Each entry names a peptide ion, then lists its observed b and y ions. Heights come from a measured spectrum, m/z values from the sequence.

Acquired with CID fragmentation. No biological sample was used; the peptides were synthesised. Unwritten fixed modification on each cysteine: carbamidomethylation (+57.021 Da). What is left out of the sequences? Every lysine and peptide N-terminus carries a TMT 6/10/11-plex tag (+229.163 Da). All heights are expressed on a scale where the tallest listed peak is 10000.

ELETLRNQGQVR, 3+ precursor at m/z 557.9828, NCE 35
175.119  900 [y1]; 230.137  500 [y4^2+]; 274.187  300 [y2]; 359.213  1100 [b1]; 402.246  200 [y3]; 429.239  300 [y7^2+]; 459.267  1801 [y4]; 472.297  1600 [b2]
485.781  400 [y8^2+]; 486.290  2100 [b6^2+]; 536.305  3999 [y9^2+]; 543.311  1300 [b7^2+]; 587.326  1000 [y5]; 601.339  5098 [b3]; 607.341  500 [b8^2+]; 635.851  1100 [b9^2+]
657.368  1500 [y11^2+]; 699.881  10000 [b10^2+]; 701.369  3000 [y6]; 702.387  3101 [b4]; 749.415  5200 [b11^2+]; 815.471  800 [b5]

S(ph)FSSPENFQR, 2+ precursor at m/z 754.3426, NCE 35
303.178  300 [y2]; 395.696  200 [y6^2+]; 397.169  2000 [b1]; 450.246  900 [y3]; 544.237  600 [b2]; 564.289  4399 [y4]; 631.269  500 [b3]; 693.331  600 [y5]
718.301  900 [b4]; 790.384  10000 [y6]; 815.354  300 [b5]; 877.416  4199 [y7]; 944.396  1700 [b6]; 964.448  2600 [y8]; 1058.439  700 [b7]; 1111.517  4600 [y9]
1205.508  500 [b8]; 1333.566  700 [b9]

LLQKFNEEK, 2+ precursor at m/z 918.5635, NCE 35
343.254  3970 [b1]; 376.276  6470 [y1]; 456.338  3823 [b2]; 471.331  294 [b4^2+]; 505.318  6030 [y2]; 544.865  441 [b5^2+]; 584.397  3530 [b3]; 601.887  1765 [b6^2+]
626.869  2354 [y6^2+]; 634.361  2646 [y3]; 666.408  3530 [b7^2+]; 690.898  2793 [y7^2+]; 730.929  3088 [b8^2+]; 747.440  10000 [y8^2+]; 748.404  6177 [y4]; 895.472  9854 [y5]
941.655  5439 [b4]; 1088.723  3970 [b5]; 1202.766  3823 [b6]; 1252.730  5146 [y6]; 1331.809  6914 [b7]; 1380.789  3677 [y7]; 1460.851  7207 [b8]; 1493.873  5146 [y8]

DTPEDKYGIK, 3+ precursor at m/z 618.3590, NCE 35
273.694  300 [y3^2+]; 345.197  1500 [b1]; 376.276  1000 [y1]; 446.245  1000 [b2]; 489.360  300 [y2]; 533.855  10000 [y5^2+]; 546.381  1000 [y3]; 572.816  900 [b6^2+]
591.368  1300 [y6^2+]; 654.348  800 [b7^2+]; 655.890  200 [y7^2+]; 672.340  800 [b4]; 682.859  1000 [b8^2+]; 704.416  3301 [y8^2+]; 709.445  900 [y4]; 739.401  700 [b9^2+]
754.940  3999 [y9^2+]; 787.367  5498 [b5]; 1066.703  100 [y5]

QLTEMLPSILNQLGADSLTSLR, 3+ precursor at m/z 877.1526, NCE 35
288.203  370 [y2]; 358.229  185 [b1]; 375.235  2407 [y3]; 471.313  370 [b2]; 476.283  4073 [y4]; 572.361  741 [b3]; 580.817  370 [y11^2+]; 589.367  1296 [y5]
637.839  741 [y12^2+]; 676.399  1851 [y6]; 694.381  555 [y13^2+]; 701.403  926 [b4]; 750.923  370 [y14^2+]; 791.426  3888 [y7]; 794.439  185 [y15^2+]; 832.444  2593 [b5]
842.965  1482 [y16^2+]; 862.463  4815 [y8]; 899.507  370 [y17^2+]; 919.484  8703 [y9]; 945.528  10000 [b6]; 1029.549  185 [y19^2+]; 1032.568  2407 [y10]; 1129.612  3517 [b8]
1160.627  741 [y11]; 1242.697  2037 [b9]; 1274.670  1111 [y12]; 1355.781  1296 [b10]; 1387.754  555 [y13]; 1469.823  555 [b11]; 1597.882  185 [b12]; 1710.966  370 [b13]